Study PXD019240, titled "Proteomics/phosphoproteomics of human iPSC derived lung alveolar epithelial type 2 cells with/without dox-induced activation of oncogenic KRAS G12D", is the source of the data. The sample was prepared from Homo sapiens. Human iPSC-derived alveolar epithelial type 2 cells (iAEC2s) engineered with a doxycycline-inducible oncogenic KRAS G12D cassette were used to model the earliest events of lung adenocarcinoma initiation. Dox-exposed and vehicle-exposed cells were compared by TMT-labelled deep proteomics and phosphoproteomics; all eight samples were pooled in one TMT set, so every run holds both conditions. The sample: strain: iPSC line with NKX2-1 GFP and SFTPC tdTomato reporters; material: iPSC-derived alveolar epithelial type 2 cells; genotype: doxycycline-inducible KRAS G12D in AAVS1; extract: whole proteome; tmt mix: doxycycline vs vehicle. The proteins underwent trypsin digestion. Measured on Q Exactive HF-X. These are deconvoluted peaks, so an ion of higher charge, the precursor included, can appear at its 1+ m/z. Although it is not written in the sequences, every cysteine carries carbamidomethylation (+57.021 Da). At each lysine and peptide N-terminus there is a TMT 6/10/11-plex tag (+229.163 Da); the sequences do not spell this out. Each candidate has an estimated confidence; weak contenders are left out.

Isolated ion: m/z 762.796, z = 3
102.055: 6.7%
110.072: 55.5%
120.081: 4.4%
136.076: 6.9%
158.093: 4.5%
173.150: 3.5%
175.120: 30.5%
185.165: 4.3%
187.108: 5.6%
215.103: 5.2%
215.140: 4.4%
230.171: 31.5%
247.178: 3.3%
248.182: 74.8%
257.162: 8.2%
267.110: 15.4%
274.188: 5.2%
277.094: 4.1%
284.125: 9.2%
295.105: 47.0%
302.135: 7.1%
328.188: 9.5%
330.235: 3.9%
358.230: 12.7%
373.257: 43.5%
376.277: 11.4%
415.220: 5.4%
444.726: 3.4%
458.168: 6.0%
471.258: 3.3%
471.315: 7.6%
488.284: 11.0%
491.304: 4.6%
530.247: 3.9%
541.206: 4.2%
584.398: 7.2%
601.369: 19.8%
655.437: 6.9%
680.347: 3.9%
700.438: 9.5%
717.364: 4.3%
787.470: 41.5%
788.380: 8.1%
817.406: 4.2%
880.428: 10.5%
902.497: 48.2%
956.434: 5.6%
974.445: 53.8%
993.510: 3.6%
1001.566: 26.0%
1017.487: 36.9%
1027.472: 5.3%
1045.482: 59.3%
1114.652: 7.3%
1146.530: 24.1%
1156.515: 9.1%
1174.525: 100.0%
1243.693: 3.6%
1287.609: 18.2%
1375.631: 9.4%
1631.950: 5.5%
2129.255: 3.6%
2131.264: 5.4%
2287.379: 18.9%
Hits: {"QILAPVVKEIMDDK": "90%"}
Chemical formula: C95[13C]12H183N20[15N]3O28S
Share of listed intensity explained: 10%
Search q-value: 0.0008
Source protein: Ras GTPase-activating-like protein IQGAP1 (IQGAP1, P46940)
Neutral mass: 2285.366 Da
Assignments:
cleaved tag	230.171
b1	358.230
y1	376.277
b2	471.315
b3	584.398
b4	655.437
immonium E	102.055
y10	1631.950
y2	491.304
a1	330.235